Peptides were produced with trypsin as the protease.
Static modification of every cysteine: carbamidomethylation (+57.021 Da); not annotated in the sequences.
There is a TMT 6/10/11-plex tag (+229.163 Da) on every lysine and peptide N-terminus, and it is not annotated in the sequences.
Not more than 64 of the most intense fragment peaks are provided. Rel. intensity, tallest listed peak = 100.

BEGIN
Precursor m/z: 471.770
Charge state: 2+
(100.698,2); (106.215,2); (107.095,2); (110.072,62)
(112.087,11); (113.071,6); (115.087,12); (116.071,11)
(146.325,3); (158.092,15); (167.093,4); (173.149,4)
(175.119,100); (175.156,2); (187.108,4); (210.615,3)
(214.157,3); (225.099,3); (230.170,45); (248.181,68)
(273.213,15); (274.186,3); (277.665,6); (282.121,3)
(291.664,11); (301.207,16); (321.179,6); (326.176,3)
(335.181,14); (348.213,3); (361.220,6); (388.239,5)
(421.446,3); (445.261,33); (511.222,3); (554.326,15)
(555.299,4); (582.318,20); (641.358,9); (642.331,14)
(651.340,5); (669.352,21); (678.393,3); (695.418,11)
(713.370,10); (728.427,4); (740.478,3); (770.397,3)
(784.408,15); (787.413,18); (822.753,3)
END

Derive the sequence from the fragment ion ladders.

The 2+ precursor at m/z 471.770 corresponds to a neutral mass of 941.525 Da.

The y-ion series, read from the C-terminus, with a start of 19.018 (water plus a proton):
y1 175.119: +156.101 = R
y2 274.186: +99.067 = V
y3 361.220: +87.034 = S
y5 555.299: +194.079 = perhaps G + H (order unknown)
y6 642.331: +87.032 = S
From the last y ion up to MH+: 300.20 = A with the terminal +229.16

From a start of one proton (1.007), the b ions read from the N-terminal end:
b1 301.207: +300.200 = A with the terminal +229.16
b2 388.239: +87.032 = S
b3 445.261: +57.022 = G
b4 582.318: +137.057 = H
b5 669.352: +87.034 = S
Last b -> MH+ - H2O (whole peptide): 255.17 = perhaps R + V (order unknown)

Record: peptide ASGHSVR, matched; mass 941.525 Da, calculated.

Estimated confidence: 0.98
What each peak is:
175.12: y1
110.07: imm(H)
230.17: cleaved tag
445.26: b3
669.35: b5
582.32: b4
301.21: b1
554.33: a4
273.21: a1
158.09: y1-NH3
642.33: y6
335.18: b5 2+
112.09: imm(R-NH3)
291.66: b4 2+
641.36: a5
361.22: y3
651.34: b5-H2O
388.24: b2
187.11: internal SV
555.30: y5
326.18: b5-H2O 2+
282.12: internal SGH
274.19: y2
225.10: internal HS